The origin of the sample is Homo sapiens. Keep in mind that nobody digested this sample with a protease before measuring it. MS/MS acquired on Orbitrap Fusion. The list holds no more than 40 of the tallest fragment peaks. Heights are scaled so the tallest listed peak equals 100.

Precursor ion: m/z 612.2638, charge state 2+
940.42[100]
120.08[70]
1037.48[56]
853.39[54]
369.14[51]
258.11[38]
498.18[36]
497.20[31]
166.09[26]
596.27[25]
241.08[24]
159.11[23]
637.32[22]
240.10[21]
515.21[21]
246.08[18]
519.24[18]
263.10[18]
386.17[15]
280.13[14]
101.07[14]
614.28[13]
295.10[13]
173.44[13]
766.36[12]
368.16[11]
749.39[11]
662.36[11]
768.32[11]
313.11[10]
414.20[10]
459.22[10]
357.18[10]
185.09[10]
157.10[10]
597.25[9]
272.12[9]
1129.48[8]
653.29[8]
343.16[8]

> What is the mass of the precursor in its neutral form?
1222.513 Da, which is the difference m/z − 1.00728 multiplied by 2.

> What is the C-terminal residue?
Phenylalanine [F].

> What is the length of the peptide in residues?
Length: 11 residues.

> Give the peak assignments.
* 120.08 = F immonium
* 369.14 = b3-NH3
* 258.11 = b2
* 498.18 = b4-NH3
* 497.20 = b4-H2O
* 166.09 = y1
* 596.27 = b5-H2O
* 241.08 = b2-NH3
* 240.10 = b2-H2O
* 515.21 = b4
* 263.10 = y2-NH3
* 386.17 = b3
* 280.13 = y2
* 101.07 = a1
* 614.28 = b5
* 368.16 = b3-H2O
* 768.32 = b7-H2O
* 414.20 = QEVG internal
* 357.18 = QEV internal
* 157.10 = VG internal
* 597.25 = b5-NH3
* 272.12 = VGD internal
* 653.29 = b6-H2O

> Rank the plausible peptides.
QEQEVGDGTNF, 0.99